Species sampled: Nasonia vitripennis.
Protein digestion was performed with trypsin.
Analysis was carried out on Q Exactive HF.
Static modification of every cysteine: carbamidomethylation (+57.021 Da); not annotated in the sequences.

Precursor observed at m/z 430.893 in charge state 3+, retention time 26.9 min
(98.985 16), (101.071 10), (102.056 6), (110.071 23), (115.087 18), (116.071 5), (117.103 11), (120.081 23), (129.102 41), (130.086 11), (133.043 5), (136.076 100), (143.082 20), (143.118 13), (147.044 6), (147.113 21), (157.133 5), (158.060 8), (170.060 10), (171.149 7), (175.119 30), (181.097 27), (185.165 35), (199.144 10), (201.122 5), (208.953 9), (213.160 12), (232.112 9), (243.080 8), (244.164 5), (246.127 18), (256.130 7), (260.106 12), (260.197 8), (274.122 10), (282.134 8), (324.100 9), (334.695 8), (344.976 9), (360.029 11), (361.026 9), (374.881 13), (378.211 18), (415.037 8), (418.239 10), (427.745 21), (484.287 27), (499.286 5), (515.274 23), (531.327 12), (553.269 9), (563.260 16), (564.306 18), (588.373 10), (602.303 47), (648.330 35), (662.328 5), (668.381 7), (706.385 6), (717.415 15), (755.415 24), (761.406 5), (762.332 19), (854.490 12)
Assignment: YCIVSHLKDR, almost certain
Mods: only the fixed ones
Elemental formula: C56H91N17O16S
Theoretical neutral mass: 1289.6550 Da
Cleavages seen: 8 of 9
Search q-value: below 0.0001
Taxon: Nasonia vitripennis
Observed mass: 1289.657 Da
Stretches of unproven order: K8-D9
Fragment ions:
110.071	Imm-H
133.043	Imm-C(cam)
136.076	Imm-Y
175.119	y1
324.100	b2
334.695	y5²⁺
378.211	y6²⁺
418.239	y3
427.745	y7²⁺
484.287	y8²⁺
531.327	y4
564.306	y9²⁺
668.381	y5
755.415	y6
854.490	y7